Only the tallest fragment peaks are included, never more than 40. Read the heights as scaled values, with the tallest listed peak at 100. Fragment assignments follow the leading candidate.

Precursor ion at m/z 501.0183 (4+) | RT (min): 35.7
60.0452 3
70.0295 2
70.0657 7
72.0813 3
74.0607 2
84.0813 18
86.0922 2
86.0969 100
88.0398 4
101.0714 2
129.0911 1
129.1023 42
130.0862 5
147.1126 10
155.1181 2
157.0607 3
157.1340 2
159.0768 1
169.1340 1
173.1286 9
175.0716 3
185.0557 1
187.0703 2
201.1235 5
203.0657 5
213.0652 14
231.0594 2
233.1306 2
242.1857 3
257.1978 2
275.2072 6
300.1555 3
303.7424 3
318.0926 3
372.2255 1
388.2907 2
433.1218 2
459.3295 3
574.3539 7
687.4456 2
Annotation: y1 +K (147.11); y1++ (74.06); y2 +K (275.21); y3 +L (388.29); y4 +A (459.33); y5 +D (574.35); y6 +L (687.45); b2 +LS (201.12); y1-H2O (129.10); y1-NH3 (130.09); y2-H2O (257.20); a2 (173.13); int. DA-CO (159.08); int. SD-CO (175.07); int. SD-H2O (185.06); int. DA (187.07); int. SD (203.07); int. DD (231.06); int. LK (242.19); int. DAL (300.16); int. SDD (318.09); int. DKK (372.23); int. SDDD (433.12); Imm-S (60.05); Imm-P (70.07); Imm-K-NH3 (84.08); Imm-L/I (86.10); Imm-D (88.04); Imm-Q (101.07)
Leading candidate: LSDDDKKPTQDALDALKK (0.90)
PTMs: none
Molecular formula: C85H145N23O32
Calculated monoisotopic mass: 2000.0426 Da
Precursor mass error: +0.7 ppm
Cleavages seen: 7 of 17
Protein: Chaperone protein DnaK (dnaK, A0ABN9YJH5)
Measured neutral mass: 2000.044 Da

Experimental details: The biological source of the sample is Fructobacillus tropaeoli. Experimental condition: strain: CRL 2034; material: cell-free extract; medium: MRSf; time: 24 h growth; extract: size-exclusion chromatography selenium peak fraction, trypsin digest. Proteolysis: trypsin. Peptides were fragmented with HCD and the spectra were recorded on Q Exactive HF.